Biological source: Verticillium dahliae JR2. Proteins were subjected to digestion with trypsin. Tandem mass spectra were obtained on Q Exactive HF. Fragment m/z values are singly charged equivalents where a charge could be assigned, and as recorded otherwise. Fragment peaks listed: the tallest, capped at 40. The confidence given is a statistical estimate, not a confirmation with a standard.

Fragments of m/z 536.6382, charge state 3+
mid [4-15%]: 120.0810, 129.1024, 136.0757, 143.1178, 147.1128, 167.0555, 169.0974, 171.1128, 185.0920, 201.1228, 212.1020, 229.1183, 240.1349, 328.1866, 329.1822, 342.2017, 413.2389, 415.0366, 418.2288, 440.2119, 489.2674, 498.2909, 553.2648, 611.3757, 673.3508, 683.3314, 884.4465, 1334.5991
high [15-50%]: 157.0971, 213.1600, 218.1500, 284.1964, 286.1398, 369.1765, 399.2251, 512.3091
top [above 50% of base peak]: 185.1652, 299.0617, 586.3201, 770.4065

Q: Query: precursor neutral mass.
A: Neutral mass: 1606.893 Da; formula: (m/z − 1.00728) × 3.

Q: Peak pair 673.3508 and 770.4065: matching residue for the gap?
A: They sit 97.0557 apart, and that matches proline (P) (residue mass 97.0528).

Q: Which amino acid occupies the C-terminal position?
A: Lysine, i.e. K.

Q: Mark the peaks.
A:
147.1128 → y1 +K
218.1500 → y2 +A
418.2288 → y4 +AE
489.2674 → y5 +A
586.3201 → y6 +P
673.3508 → y7 +S
770.4065 → y8 +P
884.4465 → y9 +N
213.1600 → b2 +VL
284.1964 → b3 +A
498.2909 → b5 +VD
611.3757 → b6 +L
129.1024 → y1-H2O
201.1228 → y2-NH3
329.1822 → y3-H2O
185.1652 → a2
143.1178 → int. AV-CO
157.0971 → int. PS-CO
169.0974 → int. PA
171.1128 → int. AV
185.0920 → int. PS
212.1020 → int. NP
229.1183 → int. DL
240.1349 → int. PAA
286.1398 → int. AVD
328.1866 → int. VDL
342.2017 → int. DLL
369.1765 → int. PAAE
399.2251 → int. LAVD
440.2119 → int. PAAEA
553.2648 → int. PSPAAE

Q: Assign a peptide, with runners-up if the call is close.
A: VLAVDLLNPSPAAEAK (confidence 99%)